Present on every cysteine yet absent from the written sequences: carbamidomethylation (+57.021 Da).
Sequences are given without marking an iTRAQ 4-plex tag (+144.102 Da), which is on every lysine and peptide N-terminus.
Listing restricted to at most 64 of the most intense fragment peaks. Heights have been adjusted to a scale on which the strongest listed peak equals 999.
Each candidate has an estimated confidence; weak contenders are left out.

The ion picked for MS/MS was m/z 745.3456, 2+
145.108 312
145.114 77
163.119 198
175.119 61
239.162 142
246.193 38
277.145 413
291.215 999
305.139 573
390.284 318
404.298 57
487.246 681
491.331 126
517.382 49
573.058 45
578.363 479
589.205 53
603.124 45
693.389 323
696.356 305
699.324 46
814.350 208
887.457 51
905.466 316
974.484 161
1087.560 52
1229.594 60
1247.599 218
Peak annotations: y1 +K at 291.22; y2 +V at 390.28; y3 +T at 491.33; y4 +S at 578.36; y5 +D at 693.39; y7 +PD at 905.47; b1 +C at 305.14; y7-H2O at 887.46; y8-H3PO4 at 974.48; b3-H3PO4 at 487.25; b5-H3PO4 at 699.32; b6-H3PO4 at 814.35; a1 at 277.15; parent-H3PO4^2 at 696.36; intact tag at 145.11
Proposed sequence: CLS[+79.9663]PDDSTVK 99%
Modifications: phosphorylation on S3
Precursor mass error: -0.6 ppm
Backbone bonds with an ion: 7 of 9
Protein: Microtubule-associated protein 1A (Map1a, Q9QYR6)
Protein's organism: Mus musculus
Precursor neutral mass: 1488.677 Da

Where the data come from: Organism: Mus musculus. Sample conditions: material: primary astrocytes; extract: singly phosphorylated peptides; fraction: 2. The enzyme used for digestion was trypsin. Analysis was carried out on Q Exactive.